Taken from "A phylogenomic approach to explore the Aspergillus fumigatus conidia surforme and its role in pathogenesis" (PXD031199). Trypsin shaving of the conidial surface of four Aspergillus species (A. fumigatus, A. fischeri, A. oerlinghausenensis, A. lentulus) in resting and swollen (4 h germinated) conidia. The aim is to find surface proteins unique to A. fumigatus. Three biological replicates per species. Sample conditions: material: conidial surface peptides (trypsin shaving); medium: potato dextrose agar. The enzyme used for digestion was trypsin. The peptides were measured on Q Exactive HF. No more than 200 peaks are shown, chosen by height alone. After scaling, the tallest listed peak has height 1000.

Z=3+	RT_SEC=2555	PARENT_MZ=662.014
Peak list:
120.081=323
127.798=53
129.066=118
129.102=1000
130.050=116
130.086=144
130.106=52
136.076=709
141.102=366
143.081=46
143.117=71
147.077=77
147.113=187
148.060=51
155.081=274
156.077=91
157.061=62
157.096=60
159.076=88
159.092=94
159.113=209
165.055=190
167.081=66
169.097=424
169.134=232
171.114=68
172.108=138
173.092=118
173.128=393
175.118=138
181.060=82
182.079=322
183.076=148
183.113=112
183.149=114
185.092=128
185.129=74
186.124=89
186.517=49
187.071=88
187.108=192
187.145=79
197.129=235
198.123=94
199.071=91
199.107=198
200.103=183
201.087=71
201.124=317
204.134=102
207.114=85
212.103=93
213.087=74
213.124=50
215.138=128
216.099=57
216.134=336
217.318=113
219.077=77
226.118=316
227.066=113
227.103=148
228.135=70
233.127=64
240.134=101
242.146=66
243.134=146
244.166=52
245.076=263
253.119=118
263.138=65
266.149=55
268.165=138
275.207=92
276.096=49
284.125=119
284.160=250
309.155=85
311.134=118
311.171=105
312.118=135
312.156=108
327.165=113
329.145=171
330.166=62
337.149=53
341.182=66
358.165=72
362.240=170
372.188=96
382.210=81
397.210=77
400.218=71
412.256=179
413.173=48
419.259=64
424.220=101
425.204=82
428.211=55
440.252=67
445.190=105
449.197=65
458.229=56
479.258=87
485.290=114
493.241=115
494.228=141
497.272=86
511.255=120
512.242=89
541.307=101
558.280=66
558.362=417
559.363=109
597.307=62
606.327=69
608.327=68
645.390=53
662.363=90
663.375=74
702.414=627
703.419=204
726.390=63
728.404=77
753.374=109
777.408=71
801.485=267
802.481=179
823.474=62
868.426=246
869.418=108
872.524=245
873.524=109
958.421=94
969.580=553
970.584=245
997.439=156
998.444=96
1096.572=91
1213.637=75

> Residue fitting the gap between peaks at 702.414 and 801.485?
The spacing of 99.071 matches valine (V), whose residue mass is 99.068.

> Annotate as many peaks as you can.
129.102 y1-H2O+, 130.086 y1-NH3+, 130.106 y1-H2O+ 13C, 147.113 y1+, 172.108 a2+, 183.076 b2-NH3+, 200.103 b2+, 228.135 internal-AVG, 266.149 internal-SPV-H2O, 268.165 internal-PAV, 275.207 y2+, 284.160 internal-SPV, 311.134 b3-H2O+, 312.118 b3-NH3+, 312.156 internal-ELS-H2O, 329.145 b3+, 330.166 internal-ELS, 341.182 internal-VGSP, 362.240 y3+, 397.210 internal-EPAV, 412.256 internal-PVSK, 424.220 b4-H2O+, 425.204 b4-NH3+, 445.190 internal-SLED, 485.290 y10++, 511.255 b5-H2O+, 512.242 b5-NH3+, 558.362 y5+, 559.363 y5+ 13C, 645.390 y6+, 702.414 y7+, 703.419 y7+ 13C, 753.374 b7-H2O+, 801.485 y8+, 802.481 y8+ 13C, 872.524 y9+, 873.524 y9+ 13C, 969.580 y10+, 970.584 y10+ 13C, 997.439 b9-H2O+, 998.444 b9-H2O+ 13C, 1213.637 y12+

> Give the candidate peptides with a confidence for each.
QAELSLEDEPAVGSPVSKK
Conf.: secure, 99%
Next best: none found

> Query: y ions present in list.
y1, y2, y3, y5, y6, y7, y8, y9, y10 and y12.

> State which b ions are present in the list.
b2 and b3.

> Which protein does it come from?
Probable mRNA-splicing protein ubp10 (IFM46972_02356, A0A8H3N9I6, Aspergillus udagawae), residues 5 to 23; it is shared, with other genes numbering 4.

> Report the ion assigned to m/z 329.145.
The annotation at m/z 329.145 is b3+, which stands for the first 3 residues (QAE), charge 1+.